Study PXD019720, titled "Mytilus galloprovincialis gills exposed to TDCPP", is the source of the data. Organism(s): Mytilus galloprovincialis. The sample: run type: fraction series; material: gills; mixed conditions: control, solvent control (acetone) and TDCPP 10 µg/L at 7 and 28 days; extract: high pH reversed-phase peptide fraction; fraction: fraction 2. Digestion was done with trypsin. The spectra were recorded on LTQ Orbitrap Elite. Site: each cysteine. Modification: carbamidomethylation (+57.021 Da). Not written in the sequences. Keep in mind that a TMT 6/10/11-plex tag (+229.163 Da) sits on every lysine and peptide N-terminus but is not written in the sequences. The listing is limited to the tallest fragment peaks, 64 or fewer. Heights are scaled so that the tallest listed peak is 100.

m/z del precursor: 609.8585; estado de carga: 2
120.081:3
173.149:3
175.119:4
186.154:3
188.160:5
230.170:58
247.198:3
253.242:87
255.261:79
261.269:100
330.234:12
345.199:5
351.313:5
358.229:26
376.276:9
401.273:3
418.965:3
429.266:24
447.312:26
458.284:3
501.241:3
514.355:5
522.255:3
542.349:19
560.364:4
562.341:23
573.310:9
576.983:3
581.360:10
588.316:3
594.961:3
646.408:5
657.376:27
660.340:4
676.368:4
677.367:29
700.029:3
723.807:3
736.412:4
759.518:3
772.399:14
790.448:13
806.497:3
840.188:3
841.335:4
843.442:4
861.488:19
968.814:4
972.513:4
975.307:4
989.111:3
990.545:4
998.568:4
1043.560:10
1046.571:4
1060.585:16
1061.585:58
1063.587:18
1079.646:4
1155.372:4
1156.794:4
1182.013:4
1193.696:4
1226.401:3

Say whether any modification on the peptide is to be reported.
Yes. Reportable: deamidation on N4.

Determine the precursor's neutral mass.
From (m/z − 1.00728) × 2 we get 1217.702 Da.

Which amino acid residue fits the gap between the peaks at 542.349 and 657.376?
With a residue mass of 115.027, asparagine (N) with deamidation matches the gap of 115.027.

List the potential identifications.
1) QALN(+0.98)DAK, probability 99%

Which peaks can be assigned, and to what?
230.170 is cleaved tag, 330.234 is a1, 358.229 is b1, 376.276 is y1, 401.273 is a2, 429.266 is b2, 447.312 is y2, 514.355 is a3, 542.349 is b3, 562.341 is y3, 657.376 is b4, 660.340 is y4-NH3, 677.367 is y4, 772.399 is b5, 790.448 is y5, 843.442 is b6, 861.488 is y6